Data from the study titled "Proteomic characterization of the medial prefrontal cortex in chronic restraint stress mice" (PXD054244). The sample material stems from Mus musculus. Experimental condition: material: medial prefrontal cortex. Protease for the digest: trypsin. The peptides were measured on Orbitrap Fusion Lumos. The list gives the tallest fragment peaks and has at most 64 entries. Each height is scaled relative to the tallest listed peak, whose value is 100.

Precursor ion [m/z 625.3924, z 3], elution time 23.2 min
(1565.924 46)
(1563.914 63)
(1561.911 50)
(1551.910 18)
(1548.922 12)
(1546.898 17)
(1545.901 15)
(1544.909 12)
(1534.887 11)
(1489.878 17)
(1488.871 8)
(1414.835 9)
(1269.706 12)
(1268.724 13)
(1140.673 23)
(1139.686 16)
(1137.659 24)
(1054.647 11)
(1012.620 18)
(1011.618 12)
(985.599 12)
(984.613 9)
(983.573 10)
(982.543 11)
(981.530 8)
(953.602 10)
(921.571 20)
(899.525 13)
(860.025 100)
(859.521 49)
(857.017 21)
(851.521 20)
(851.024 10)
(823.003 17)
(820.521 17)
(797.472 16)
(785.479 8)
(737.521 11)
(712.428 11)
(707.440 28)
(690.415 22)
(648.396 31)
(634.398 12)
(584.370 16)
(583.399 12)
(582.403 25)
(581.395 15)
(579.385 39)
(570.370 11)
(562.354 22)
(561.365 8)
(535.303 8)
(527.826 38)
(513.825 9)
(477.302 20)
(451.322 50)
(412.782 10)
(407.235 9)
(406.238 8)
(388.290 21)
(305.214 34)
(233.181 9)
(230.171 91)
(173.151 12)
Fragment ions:
451.322 → y1
579.385 → y2
707.440 → y3
820.521 → y4
921.571 → y5
1137.659 → y7
737.521 → b1
412.782 → b2++
953.602 → b3
477.302 → b3++
1054.647 → b4
527.826 → b4++
584.370 → b5++
648.396 → b6++
712.428 → b7++
562.354 → y2-NH3
690.415 → y3-NH3
305.214 → tag ion
Best hit: (+304.21)-K(+304.21)SETLQQK(+304.21)
Estimated probability: 0.99
PTMs: a TMTpro tag on the N-terminus, a TMTpro tag on K1 and a TMTpro tag on K8
Chemical formula: C64[13C]21H147N15[15N]6O24
Calculated mass: 1873.1454 Da
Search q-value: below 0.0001
Protein: Microtubule-associated protein 1A (Map1a, Q9QYR6)